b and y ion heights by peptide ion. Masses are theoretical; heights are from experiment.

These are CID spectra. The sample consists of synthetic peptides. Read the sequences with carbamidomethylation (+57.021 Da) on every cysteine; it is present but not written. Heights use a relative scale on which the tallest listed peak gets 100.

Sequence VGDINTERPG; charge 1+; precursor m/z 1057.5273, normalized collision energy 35
329.1932 3 y3+
385.2082 1 b4+
458.2358 1 y4+
499.2511 1 b5+
559.2834 1 y5+
600.2988 1 b6+
673.3264 2 y6+
729.3414 2 b7+
786.4105 100 y7+
885.4424 21 b8+
901.4374 6 y8+
958.4589 1 y9+
982.4952 2 b9+

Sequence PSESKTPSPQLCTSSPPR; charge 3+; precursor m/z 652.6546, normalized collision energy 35
185.0921 1 b2+
185.1159 1 y3++
265.1345 1 b5++
272.1479 4 y5++
272.1717 4 y2+
314.1347 4 b3+
322.6718 1 y6++
364.1847 1 b7++
369.2245 18 y3+
401.1667 4 b4+
402.6871 4 y7++
456.2271 18 b9++
456.2565 18 y4+
459.2291 6 y8++
520.2563 14 b10++
523.2584 9 y9++
529.2617 10 b5+
543.2885 30 y5+
571.7848 50 y10++
576.7984 26 b11++
615.3008 19 y11++
630.3093 33 b6+
644.3362 100 y6+
663.8271 7 y12++
707.3376 13 b13++
714.3510 14 y13++
727.3621 4 b7+
750.8536 8 b14++
778.3985 11 y14++
794.3696 15 b15++
804.3669 48 y7+
814.3941 19 b8+
821.9145 36 y15++
842.8960 4 b16++
886.4358 51 y16++
891.4224 5 b17++
911.4469 2 b9+
917.4509 19 y8+
929.9518 51 y17++
1039.5055 5 b10+
1045.5095 3 y9+
1142.5623 2 y10+
1152.5895 3 b11+
1229.5942 1 y11+
1312.6201 1 b12+
1326.6471 3 y12+
1427.6947 1 y13+
1587.7319 1 b15+

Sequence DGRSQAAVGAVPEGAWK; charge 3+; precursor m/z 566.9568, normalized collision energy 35
165.0820 1 b3++
167.0997 1 y2++
173.0557 1 b2+
231.1290 1 y4++
272.6273 1 b5++
308.1459 1 b6++
329.1568 1 b3+
333.1921 2 y2+
343.6645 2 b7++
344.1767 8 y6++
393.1987 7 b8++
393.7109 7 y7++
404.2292 1 y3+
416.1888 1 b4+
421.7094 5 b9++
429.2294 1 y8++
457.7402 49 y9++
461.2507 3 y4+
507.2744 100 y10++
542.7929 5 y11++
544.2474 4 b5+
555.2885 13 b12++
578.3115 1 y12++
590.2933 3 y5+
615.2845 4 b6+
619.8098 4 b13++
642.3408 3 y13++
648.3206 2 b14++
683.8391 4 b15++
685.8568 2 y14++
686.3217 7 b7+
687.3461 78 y6+
776.8788 8 b16++
785.3900 10 b8+
786.4145 14 y7+
792.4181 2 y16++
842.4115 2 b9+
857.4516 4 y8+
913.4486 10 b10+
914.4730 13 y9+
1012.5170 3 b11+
1013.5414 3 y10+
1084.5786 1 y11+
1109.5698 1 b12+
1238.6124 1 b13+
1295.6339 1 b14+

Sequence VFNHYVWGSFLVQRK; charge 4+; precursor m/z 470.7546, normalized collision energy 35
144.4290 1 y3+++
147.1128 1 y1+
152.1106 1 y2++
177.4518 1 y4+++
215.1465 1 y5+++
216.1399 1 y3++
247.1441 4 b2+
249.6266 1 b4++
264.1693 1 y6+++
265.6741 1 y4++
293.1800 1 y7+++
303.2139 1 y2+
312.1871 1 y8+++
322.2161 1 y5++
331.1583 2 b5++
361.1870 1 b3+
380.6925 4 b6++
395.7503 2 y6++
407.2364 1 y10+++
431.2725 3 y3+
439.2664 3 y7++
461.5908 5 y11+++
473.7321 1 b7++
498.2459 1 b4+
507.2771 4 y12+++
530.3409 4 y4+
545.7589 100 b9++
560.8167 31 y9++
578.6352 1 b14+++
610.3510 10 y10++
619.2931 2 b10++
643.4250 2 y5+
661.3093 4 b5+
675.8351 1 b11++
691.8826 6 y11++
725.3693 1 b12++
760.3777 7 b6+
760.4120 7 y12++
789.3986 1 b13++
790.4934 1 y6+
817.4335 1 y13++
877.5254 1 y7+
934.5469 1 y8+
946.4570 1 b7+
1003.4785 1 b8+
1090.5105 1 b9+
1120.6262 1 y9+
1219.6946 1 y10+
1237.5789 1 b10+

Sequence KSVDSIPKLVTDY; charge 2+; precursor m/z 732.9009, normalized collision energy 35
216.1343 1 b2+
297.1081 8 y2+
315.2027 2 b3+
364.2029 1 b7++
398.1558 10 y3+
418.2316 1 y7++
428.2504 1 b8++
430.2296 24 b4+
474.7737 1 y8++
484.7924 3 b9++
497.2242 7 y4+
517.2617 5 b5+
518.2897 1 y9++
534.3266 7 b10++
575.8032 9 y10++
584.8505 8 b11++
610.3083 6 y5+
625.3373 1 y11++
630.3457 77 b6+
642.3639 85 b12++
668.8534 1 y12++
727.3985 1 b7+
738.4033 1 y6+
835.4560 100 y7+
855.4935 11 b8+
948.5400 8 y8+
968.5775 15 b9+
1035.5721 33 y9+
1067.6459 52 b10+
1150.5990 10 y10+
1168.6936 3 b11+
1249.6675 8 y11+
1283.7206 1 b12+
1336.6995 22 y12+

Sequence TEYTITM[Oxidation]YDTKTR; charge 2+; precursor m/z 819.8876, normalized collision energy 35
231.0975 1 b2+
276.1666 5 y2+
392.2034 1 y6++
394.1609 7 b3+
404.2616 5 y3+
465.7211 1 y7++
495.2086 13 b4+
505.3093 39 y4+
516.2449 9 y8++
572.7870 11 y9++
608.2926 5 b5+
620.3362 17 y5+
623.3108 27 y10++
704.8425 91 y11++
709.3403 6 b6+
732.8318 1 b12++
769.3638 7 y12++
783.3995 38 y6+
856.3757 2 b7+
930.4349 25 y7+
1019.4390 2 b8+
1031.4827 100 y8+
1134.4659 7 b9+
1144.5667 26 y9+
1235.5137 2 b10+
1245.6144 17 y10+
1363.6086 2 b11+
1408.6777 8 y11+
1464.6562 2 b12+
1537.7203 1 y12+

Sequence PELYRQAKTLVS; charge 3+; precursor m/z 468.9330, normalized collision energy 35
205.1183 8 y2+
227.1026 23 b2+
274.1761 1 y5++
318.2024 1 y3+
330.1792 5 b5++
340.1867 6 b3+
373.7240 1 y7++
394.2085 1 b6++
429.7271 10 b7++
493.7745 11 b8++
503.2500 2 b4+
533.3062 22 y9++
544.2984 21 b9++
547.3450 3 y5+
589.8482 100 y10++
600.8404 44 b10++
618.3821 3 y6+
650.3746 50 b11++
654.3695 85 y11++
659.3511 4 b5+
746.4407 2 y7+
787.4097 1 b6+
858.4468 8 b7+
986.5418 1 b8+

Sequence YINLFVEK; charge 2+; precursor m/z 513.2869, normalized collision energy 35
147.1128 1 y1+
276.1554 2 y2+
277.1547 19 b2+
318.1918 1 y5++
375.2133 3 y6++
375.2238 3 y3+
391.1976 7 b3+
431.7553 1 y7++
504.2816 29 b4+
522.2922 8 y4+
635.3763 9 y5+
651.3501 1 b5+
749.4192 100 y6+
750.4185 32 b6+
862.5033 4 y7+
879.4611 2 b7+

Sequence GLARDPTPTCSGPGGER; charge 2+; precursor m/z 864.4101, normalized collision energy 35
242.1499 1 b3+
304.1616 1 y2+
361.1830 1 y3+
398.2510 9 b4+
410.1743 1 y8++
418.2045 1 y4+
455.2431 1 b9++
509.2245 1 y10++
513.2780 65 b5+
515.2573 3 y5+
535.2584 1 b10++
572.2787 4 y6+
607.2852 1 b12++
608.2748 1 y12++
610.3307 1 b6+
659.3107 3 y7+
665.7883 1 y13++
684.3223 1 b14++
711.3784 8 b7+
743.8388 2 y14++
777.3543 2 b16++
779.3574 3 y15++
808.4312 1 b8+
819.3414 7 y8+
835.8994 3 y16++
909.4789 4 b9+
920.3890 1 y9+
1017.4418 16 y10+
1069.5095 2 b10+
1118.4895 3 y11+
1156.5415 4 b11+
1213.5630 6 b12+
1215.5422 100 y12+
1310.6157 1 b13+
1330.5692 11 y13+
1367.6372 1 b14+
1424.6587 1 b15+
1486.6703 1 y14+
1553.7013 10 b16+